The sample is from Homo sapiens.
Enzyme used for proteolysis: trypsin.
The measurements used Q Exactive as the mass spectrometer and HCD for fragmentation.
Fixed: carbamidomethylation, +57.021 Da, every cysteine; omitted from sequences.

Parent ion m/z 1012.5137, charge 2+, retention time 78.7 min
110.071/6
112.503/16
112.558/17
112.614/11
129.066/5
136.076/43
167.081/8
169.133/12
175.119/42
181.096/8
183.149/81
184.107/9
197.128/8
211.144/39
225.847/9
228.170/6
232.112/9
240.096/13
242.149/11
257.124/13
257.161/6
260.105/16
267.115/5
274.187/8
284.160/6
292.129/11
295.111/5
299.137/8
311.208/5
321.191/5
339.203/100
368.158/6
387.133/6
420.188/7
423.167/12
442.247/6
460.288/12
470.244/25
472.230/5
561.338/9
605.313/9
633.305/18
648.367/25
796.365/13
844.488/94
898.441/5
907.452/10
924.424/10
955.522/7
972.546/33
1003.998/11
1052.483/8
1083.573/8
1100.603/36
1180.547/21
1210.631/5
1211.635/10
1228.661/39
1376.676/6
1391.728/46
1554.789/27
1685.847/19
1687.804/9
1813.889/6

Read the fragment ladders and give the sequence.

Precursor m/z 1012.5137 at 2+ works out to 2023.013 Da neutral mass.

y ladder from the C-terminus, baseline water + proton = 19.018:
y1 175.119: +156.101 = R
y2 274.187: +99.068 = V
y4 460.288: +186.101 = perhaps S + V (order unknown)
y5 561.338: +101.050 = T
y6 648.367: +87.029 = S
y8 844.488: +196.121 = perhaps P + V (order unknown)
y9 972.546: +128.058 = Q
y10 1100.603: +128.057 = Q
y11 1228.661: +128.058 = Q
y12 1391.728: +163.067 = Y
y13 1554.789: +163.061 = Y
y15 1813.889: +259.100 = perhaps C(+57.02) + V, or M + Q (order unknown)
Gap from the last y ion to MH+: 210.13 = perhaps L/I + P (order unknown)

b ladder as read from the N-terminus, with a proton (1.007) as the base:
b2 211.144: +210.137 = perhaps L/I + P (order unknown)
b3 339.203: +128.059 = Q
b4 470.244: +131.041 = M
b5 633.305: +163.061 = Y
b6 796.365: +163.060 = Y
b7 924.424: +128.059 = Q
b8 1052.483: +128.059 = Q
b9 1180.547: +128.064 = Q
b11 1376.676: +196.129 = perhaps P + V (order unknown)

Together the steps give [210.137]QMYYQQQ[196.129]ST[186.101]VR, with each open stretch written as its mass.

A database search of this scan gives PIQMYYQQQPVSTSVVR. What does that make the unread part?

210.137 = PI (calculated 210.137)
196.129 = PV (calculated 196.121)
186.101 = SV (calculated 186.100)
Peptide mass: 2023.020 Da (calculated).

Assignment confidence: 0.99
Peaks accounted for:
- 136.076: immonium Y
- 169.133: int. PV-CO
- 175.119: y1
- 183.149: a2
- 197.128: int. PV
- 211.144: b2
- 232.112: int. QM-CO
- 242.149: int. IQ
- 257.124: int. QQ
- 257.161: y2-NH3
- 260.105: int. QM
- 267.115: int. MY-CO
- 274.187: y2
- 284.160: int. PVS
- 292.129: int. YQ
- 295.111: int. MY
- 311.208: a3
- 321.191: b3-H2O
- 339.203: b3
- 420.188: int. YQQ
- 423.167: int. QMY
- 442.247: a4
- 460.288: y4
- 470.244: b4
- 561.338: y5
- 605.313: a5
- 633.305: b5
- 648.367: y6
- 796.365: b6
- 844.488: y8
- 898.441: y15-H2O^2
- 907.452: y15^2
- 924.424: b7
- 955.522: y9-NH3
- 972.546: y9
- 1003.998: prec-NH3^2
- 1052.483: b8
- 1083.573: y10-NH3
- 1100.603: y10
- 1180.547: b9
- 1211.635: y11-NH3
- 1228.661: y11
- 1376.676: b11
- 1391.728: y12
- 1554.789: y13
- 1813.889: y15